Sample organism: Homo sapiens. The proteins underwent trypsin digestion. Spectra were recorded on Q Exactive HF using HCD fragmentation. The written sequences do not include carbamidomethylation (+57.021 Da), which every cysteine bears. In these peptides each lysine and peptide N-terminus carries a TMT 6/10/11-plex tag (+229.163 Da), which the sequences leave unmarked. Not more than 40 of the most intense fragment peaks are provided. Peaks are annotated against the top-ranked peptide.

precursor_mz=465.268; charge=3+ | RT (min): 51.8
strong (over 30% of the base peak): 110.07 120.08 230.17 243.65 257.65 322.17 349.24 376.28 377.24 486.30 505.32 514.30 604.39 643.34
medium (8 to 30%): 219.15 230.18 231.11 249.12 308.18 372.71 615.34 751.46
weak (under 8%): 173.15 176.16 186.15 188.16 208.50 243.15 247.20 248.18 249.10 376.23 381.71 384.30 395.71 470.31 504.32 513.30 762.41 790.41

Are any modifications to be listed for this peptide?
No, none.

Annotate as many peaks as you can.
{"376.28": "y1 +K", "505.32": "y2 +E", "604.39": "y3 +V", "751.46": "y4 +F", "376.23": "y4^2+", "377.24": "b1 +F", "514.30": "b2 +H", "257.65": "b2^2+", "643.34": "b3 +E", "322.17": "b3^2+", "790.41": "b4 +F", "395.71": "b4^2+", "349.24": "a1", "486.30": "a2", "615.34": "a3", "762.41": "a4", "110.07": "immonium H", "120.08": "immonium F", "230.17": "cleaved tag"}

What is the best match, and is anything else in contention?
FHEFVEK (near certain, 99%)

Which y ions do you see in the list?
y1, y2, y3 and y4.

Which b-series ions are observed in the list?
b1, b2, b3 and b4.